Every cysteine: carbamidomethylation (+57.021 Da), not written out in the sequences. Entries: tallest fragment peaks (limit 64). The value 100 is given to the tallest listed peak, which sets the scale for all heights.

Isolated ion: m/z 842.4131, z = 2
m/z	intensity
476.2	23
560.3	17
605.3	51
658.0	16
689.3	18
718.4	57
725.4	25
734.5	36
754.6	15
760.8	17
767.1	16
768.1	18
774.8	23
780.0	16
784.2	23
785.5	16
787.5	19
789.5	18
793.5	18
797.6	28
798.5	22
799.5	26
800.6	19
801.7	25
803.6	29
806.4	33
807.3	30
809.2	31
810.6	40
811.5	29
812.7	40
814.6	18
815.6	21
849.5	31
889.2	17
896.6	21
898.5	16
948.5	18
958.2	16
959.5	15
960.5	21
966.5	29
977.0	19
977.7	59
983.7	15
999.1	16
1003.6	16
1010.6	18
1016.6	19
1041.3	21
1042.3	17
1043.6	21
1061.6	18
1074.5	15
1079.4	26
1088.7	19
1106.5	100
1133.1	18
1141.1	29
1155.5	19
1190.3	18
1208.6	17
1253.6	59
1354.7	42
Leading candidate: SELTFEQMLEESIK
Assignment confidence: low, 50%
Could also be: SELTFEQMLEESLK - low, 50%
The sequence fits with Ile and with Leu.
Peak identities (top candidate):
476.2 y4
560.3 b5-H2O
605.3 y5
689.3 b6-H2O
718.4 y6
734.5 y12 2+
849.5 y7
948.5 b8-H2O
959.5 y8-H2O
960.5 y8-NH3
966.5 b8
1061.6 b9-H2O
1106.5 y9
1208.6 b10
1253.6 y10
1354.7 y11

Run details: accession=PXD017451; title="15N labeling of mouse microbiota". Sample conditions: organism: Mus musculus gut microbiota; material: stool; treatment: 15N-labelled diet; mixture: labelled sample plus unlabelled day 0 reference. Proteins were subjected to digestion with trypsin. Acquisition: CID on LTQ Orbitrap Elite. Fragments were measured at unit resolution, so match them within 0.5 m/z.